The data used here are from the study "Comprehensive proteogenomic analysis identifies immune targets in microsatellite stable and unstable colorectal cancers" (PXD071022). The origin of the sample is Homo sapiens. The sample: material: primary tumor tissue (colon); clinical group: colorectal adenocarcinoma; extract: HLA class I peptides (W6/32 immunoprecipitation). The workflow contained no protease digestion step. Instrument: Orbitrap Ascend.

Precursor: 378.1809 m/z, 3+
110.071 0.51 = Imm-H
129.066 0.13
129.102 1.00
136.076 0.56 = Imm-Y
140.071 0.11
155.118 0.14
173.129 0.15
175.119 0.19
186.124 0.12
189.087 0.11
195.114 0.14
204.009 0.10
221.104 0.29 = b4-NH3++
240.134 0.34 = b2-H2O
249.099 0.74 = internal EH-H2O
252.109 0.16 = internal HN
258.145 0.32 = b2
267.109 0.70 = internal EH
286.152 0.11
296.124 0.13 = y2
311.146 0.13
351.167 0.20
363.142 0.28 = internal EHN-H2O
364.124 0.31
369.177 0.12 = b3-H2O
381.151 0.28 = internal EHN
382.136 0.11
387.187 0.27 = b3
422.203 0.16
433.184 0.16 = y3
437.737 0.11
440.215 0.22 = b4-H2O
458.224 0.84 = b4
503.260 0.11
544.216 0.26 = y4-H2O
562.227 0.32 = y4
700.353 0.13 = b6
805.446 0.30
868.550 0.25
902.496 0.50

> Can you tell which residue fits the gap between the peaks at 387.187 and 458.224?
The separation is 71.037, consistent with alanine (A) at residue mass 71.037.

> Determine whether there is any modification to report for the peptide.
No modifications to list.

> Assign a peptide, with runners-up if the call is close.
KEEAIEHNY - near certain

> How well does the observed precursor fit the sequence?
Theory gives m/z 378.1805; the error is then +1.1 ppm.

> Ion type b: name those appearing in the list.
b2, b3, b4 and b6.